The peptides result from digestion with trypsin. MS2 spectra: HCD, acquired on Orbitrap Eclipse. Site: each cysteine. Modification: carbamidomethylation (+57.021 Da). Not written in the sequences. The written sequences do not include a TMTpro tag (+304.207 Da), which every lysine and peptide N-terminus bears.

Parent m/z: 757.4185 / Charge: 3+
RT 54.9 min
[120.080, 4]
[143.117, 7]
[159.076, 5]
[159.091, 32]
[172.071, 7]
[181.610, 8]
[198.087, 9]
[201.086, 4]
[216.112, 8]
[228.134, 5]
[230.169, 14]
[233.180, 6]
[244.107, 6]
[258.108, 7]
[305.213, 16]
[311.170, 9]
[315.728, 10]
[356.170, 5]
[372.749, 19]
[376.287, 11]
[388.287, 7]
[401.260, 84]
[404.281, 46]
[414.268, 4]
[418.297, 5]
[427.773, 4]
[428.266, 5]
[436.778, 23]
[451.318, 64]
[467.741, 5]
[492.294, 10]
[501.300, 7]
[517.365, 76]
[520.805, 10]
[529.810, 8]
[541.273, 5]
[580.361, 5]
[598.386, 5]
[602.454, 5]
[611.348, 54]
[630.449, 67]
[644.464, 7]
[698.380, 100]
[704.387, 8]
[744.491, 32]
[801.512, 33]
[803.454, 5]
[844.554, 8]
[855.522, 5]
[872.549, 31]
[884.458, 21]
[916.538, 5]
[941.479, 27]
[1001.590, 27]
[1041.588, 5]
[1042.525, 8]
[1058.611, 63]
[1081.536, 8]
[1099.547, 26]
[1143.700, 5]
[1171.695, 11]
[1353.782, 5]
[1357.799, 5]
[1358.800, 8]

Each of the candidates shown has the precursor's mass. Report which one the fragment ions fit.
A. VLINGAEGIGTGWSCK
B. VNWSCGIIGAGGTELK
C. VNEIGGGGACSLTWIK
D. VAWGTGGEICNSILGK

VLINGAEGIGTGWSCK, labeled A. Per candidate, the matched b and y ions number 16 for A, 2 for B, 2 for C and 2 for D.

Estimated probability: 99%
Interpreted peaks:
159.076: internal GT
159.091: W immonium
172.071: internal NG
201.086: internal AE
216.112: internal GW-CO
228.134: internal IN
244.107: internal GW
258.108: internal GAE
305.213: intact tag
376.287: a1+
404.281: b1+
451.318: y1+
517.365: b2+
541.273: y7-H2O++
602.454: a3+
611.348: y2+
630.449: b3+
698.380: y3+
744.491: b4+
801.512: b5+
844.554: a6+
855.522: b6-NH3+
872.549: b6+
884.458: y4+
941.479: y5+
1001.590: b7+
1041.588: b8-NH3+
1042.525: y6+
1058.611: b8+
1081.536: y7-H2O+
1099.547: y7+
1143.700: a9+
1171.695: b9+